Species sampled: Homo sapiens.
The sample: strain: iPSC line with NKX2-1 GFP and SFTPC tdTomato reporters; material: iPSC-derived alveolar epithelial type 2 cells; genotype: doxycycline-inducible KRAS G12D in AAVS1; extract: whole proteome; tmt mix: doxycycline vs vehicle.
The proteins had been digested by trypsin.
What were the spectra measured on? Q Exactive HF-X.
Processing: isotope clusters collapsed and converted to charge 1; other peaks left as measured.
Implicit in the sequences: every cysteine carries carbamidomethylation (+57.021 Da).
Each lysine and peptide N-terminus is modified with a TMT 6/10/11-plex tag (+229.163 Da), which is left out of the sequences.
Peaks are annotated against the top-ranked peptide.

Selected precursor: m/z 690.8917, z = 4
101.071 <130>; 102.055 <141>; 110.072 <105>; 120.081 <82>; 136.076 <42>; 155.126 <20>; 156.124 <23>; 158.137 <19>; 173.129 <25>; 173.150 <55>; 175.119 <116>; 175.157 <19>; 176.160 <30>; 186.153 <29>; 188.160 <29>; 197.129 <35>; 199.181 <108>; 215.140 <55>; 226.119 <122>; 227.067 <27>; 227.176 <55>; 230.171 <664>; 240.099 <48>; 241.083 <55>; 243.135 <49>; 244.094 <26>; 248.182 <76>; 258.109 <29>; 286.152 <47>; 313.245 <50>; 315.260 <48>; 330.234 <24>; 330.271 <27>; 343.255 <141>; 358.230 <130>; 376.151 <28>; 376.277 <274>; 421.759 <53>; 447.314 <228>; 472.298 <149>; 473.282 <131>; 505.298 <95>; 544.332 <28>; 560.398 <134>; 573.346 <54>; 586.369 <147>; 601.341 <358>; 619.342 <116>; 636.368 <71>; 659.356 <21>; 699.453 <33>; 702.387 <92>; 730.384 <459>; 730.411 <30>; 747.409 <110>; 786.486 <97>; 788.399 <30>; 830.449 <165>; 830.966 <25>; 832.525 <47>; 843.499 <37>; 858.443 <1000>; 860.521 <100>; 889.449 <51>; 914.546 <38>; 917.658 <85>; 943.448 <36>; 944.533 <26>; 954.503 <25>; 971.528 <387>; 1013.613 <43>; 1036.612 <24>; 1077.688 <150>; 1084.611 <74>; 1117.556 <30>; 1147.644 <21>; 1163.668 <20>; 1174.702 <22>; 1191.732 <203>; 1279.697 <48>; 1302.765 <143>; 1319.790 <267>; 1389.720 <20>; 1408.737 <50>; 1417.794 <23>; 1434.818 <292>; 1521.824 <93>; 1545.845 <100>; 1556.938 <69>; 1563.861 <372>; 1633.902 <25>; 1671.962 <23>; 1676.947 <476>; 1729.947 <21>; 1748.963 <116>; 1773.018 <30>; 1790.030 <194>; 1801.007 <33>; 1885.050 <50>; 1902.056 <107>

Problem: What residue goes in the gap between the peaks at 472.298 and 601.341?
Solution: The gap equals 129.043 and corresponds to glutamate (E), which has a residue mass of 129.043.

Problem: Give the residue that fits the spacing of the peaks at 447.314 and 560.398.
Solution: Subtraction gives 113.084, which matches the residue mass of leucine or isoleucine (L/I) (113.084).

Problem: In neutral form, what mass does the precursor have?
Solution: Neutral mass = 4 × (m/z − 1.00728) = 2759.538 Da.

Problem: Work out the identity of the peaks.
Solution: b5 at 858.44 | tag ion at 230.17 | y10 at 1676.95 | b4 at 730.38 | b6 at 971.53 | y9 at 1563.86 | b3 at 601.34 | y8 at 1434.82 | y1 at 376.28 | y7 at 1319.79 | y2 at 447.31 | y6 at 1191.73 | y11 at 1790.03 | a5 at 830.45 | y5 at 1077.69 | b2 at 472.30 | y7-NH3 at 1302.77 | b1 at 343.26 | immonium E at 102.06 | y3 at 560.40 | immonium Q at 101.07 | internal II-CO at 199.18 | y9-H2O at 1545.85 | a4 at 702.39 | y4 at 917.66 | b7 at 1084.61 | internal II at 227.18 | internal LE-CO at 215.14 | a3 at 573.35 | internal LE at 243.14 | internal EQ-H2O at 240.10 | a1 at 315.26 | y11-NH3 at 1773.02 | internal EQ at 258.11 | internal DQ at 244.09 | b6-NH3 at 954.50 | y8-NH3 at 1417.79 | y6-NH3 at 1174.70

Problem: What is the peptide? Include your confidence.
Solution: LEEEQIILEDQNCKLAK (confidence 0.99)

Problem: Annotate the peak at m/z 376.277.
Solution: Assignment for m/z 376.277: y1, i.e. the last residue (K), charge 1+.

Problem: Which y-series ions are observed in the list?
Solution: y1, y2, y3, y4, y5, y6, y7, y8, y9, y10 and y11.

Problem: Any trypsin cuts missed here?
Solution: 1 altogether: after K14.